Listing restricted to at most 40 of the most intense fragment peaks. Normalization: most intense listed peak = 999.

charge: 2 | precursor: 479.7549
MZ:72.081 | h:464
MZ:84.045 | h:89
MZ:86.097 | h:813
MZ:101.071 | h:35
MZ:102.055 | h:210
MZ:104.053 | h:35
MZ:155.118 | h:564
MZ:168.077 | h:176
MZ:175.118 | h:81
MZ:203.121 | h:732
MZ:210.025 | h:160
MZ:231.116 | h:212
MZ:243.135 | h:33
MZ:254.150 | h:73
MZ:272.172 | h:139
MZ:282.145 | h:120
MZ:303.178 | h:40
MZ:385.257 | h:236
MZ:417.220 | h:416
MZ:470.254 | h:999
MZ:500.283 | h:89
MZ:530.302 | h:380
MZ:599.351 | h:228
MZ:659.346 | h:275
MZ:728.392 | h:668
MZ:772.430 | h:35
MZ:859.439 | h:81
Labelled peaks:
72.081 → immonium V
84.045 → immonium E-18
86.097 → immonium L/I
102.055 → immonium E
104.053 → immonium M
175.118 → y1
203.121 → a2
231.116 → b2
272.172 → y2
385.257 → y3
500.283 → y4
599.351 → y5
728.392 → y6
859.439 → y7
Shortlist:
1. VMEVDIPR (confidence 99%)
Modified residues: none | Molecular formula: C41H71N11O13S | Monoisotopic mass: 957.4954 Da | Bond coverage: 7 of 7 | Protein match: Transcriptional accessory protein (yhgF, Q88R88)

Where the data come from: Species: Pseudomonas putida KT2440. Experimental condition: strain: PaW85 (KT2440 isogenic); material: whole cells; genotype: rluA deletion; medium: M9 glucose + casamino acids; time: mid-log phase. Digested with trypsin. The instrument in this experiment was LTQ Orbitrap XL.